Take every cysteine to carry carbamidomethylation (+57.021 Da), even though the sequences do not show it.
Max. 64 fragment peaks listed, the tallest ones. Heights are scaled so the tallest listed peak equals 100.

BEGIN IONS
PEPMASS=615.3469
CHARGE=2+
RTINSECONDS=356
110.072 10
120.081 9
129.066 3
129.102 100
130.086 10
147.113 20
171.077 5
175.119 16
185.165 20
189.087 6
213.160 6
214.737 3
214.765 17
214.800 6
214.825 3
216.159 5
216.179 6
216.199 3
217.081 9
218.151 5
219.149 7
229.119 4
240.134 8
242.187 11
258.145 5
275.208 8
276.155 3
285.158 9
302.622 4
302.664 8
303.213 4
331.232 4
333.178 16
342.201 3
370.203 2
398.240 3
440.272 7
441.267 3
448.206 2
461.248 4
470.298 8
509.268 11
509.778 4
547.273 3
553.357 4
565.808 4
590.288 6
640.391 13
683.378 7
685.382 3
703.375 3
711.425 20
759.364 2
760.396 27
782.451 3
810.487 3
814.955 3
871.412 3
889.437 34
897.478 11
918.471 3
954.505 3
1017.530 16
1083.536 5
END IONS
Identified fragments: 175.119 y1+, 185.165 a2+, 213.160 b2+, 461.248 y4+, 470.298 b4+, 509.268 y9++, 565.808 y10++, 590.288 y5+, 703.375 y6+, 760.396 y7+, 889.437 y8+, 1017.530 y9+
Proposed peptide: VLKEGLEQTGR
P(correct): 0.99
Alternatives: none close
Elemental formula: C52H92N16O18 | Monoisotopic mass: 1228.6776 Da | Mass error: +1.4 ppm | Matched intensity: 27% | Protein match: Glutamate decarboxylase (LOC100831298, I1GNX4) | Neutral mass: 1228.679 Da | Residues the ladder does not order: Q8-G10

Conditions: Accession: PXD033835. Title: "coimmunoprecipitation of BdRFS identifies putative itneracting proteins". The sample under study is from Brachypodium distachyon. Sample details: material: leaf; health: healthy; extract: co-immunoprecipitation eluate, in-gel trypsin digest. The protein sample was treated with trypsin for digestion. Acquisition: HCD on Q Exactive HF.